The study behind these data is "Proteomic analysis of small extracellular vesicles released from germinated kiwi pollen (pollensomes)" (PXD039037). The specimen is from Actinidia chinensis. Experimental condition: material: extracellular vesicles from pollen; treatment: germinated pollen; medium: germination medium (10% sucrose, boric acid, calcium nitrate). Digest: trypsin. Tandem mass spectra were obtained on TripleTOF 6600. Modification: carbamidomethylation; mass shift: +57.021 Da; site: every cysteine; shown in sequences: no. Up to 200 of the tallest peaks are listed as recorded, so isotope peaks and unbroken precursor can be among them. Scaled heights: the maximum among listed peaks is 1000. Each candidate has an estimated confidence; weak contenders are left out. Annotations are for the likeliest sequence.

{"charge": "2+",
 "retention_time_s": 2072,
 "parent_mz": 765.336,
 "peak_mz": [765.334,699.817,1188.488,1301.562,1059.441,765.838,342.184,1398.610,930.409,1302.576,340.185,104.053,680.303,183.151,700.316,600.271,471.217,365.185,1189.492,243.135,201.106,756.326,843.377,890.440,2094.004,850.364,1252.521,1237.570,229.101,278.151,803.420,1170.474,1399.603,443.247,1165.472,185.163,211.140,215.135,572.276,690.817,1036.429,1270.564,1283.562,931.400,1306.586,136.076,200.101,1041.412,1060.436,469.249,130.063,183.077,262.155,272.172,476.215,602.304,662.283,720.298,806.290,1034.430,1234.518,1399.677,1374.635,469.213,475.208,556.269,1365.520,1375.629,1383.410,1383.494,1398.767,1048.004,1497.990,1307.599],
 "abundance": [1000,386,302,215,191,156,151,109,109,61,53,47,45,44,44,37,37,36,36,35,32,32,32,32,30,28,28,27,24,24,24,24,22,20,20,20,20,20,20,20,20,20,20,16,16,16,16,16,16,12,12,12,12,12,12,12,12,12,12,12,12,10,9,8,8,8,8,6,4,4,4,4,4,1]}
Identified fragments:
y2	278.151
y3	365.185
y5	680.303
y6	843.377
y7	930.409
y8	1059.441
y9	1188.488
y10	1301.562
y11	1398.610
y11²⁺	699.817
b2	229.101
b3	342.184
b5	600.271
b7	850.364
b8	1036.429
b9	1165.472
b10	1252.521
y4-H2O	476.215
y9-H2O	1170.474
y10-H2O	1283.562
y11-H2O²⁺	690.817
b10-H2O	1234.518
a2	201.106
a5	572.276
prec-H2O²⁺	756.326
prec²⁺	765.334
int(LE)	243.135
int(PLE)	340.185
imm(M)	104.053
imm(Y)	136.076
y11²⁺ iso1	700.316
prec²⁺ iso1	765.838
y8 iso1	1060.436
y9 iso1	1189.492
y10 iso1	1302.576
y11 iso1	1399.603
Suggested sequence: MPLEESYWESMK
Reliability: 99%
Formula: C68H100N14O22S2
Bonds covered: 10 of 11
Neutral mass: 1528.657 Da